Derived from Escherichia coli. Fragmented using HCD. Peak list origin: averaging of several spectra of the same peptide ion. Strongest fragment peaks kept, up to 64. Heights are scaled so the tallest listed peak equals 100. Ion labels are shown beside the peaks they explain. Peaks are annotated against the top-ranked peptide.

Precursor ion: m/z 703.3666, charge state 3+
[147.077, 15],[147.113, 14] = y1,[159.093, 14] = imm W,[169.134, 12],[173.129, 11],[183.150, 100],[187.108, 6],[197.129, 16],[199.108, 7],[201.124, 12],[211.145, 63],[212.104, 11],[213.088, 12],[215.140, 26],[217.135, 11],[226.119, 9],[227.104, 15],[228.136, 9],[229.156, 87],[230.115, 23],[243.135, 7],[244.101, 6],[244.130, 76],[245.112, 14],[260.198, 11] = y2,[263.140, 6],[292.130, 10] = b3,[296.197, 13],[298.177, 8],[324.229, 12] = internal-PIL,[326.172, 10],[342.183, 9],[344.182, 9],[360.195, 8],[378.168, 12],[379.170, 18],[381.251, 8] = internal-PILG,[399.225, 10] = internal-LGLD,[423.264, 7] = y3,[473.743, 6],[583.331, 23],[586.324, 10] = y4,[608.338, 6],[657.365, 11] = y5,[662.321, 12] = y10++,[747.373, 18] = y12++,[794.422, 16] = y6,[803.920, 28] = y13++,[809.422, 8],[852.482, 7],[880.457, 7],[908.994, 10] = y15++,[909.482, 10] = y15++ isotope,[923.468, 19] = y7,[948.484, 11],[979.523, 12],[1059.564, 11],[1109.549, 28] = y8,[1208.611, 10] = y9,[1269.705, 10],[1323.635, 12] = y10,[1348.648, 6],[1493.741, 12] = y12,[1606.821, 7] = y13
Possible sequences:
- SGFPILGLDVWEHAYYLK	99%
Formula: C103H146N22O26 | Intensity explained: 28% | Stretches of unproven order: S1-F3, P4-I5, G7-L8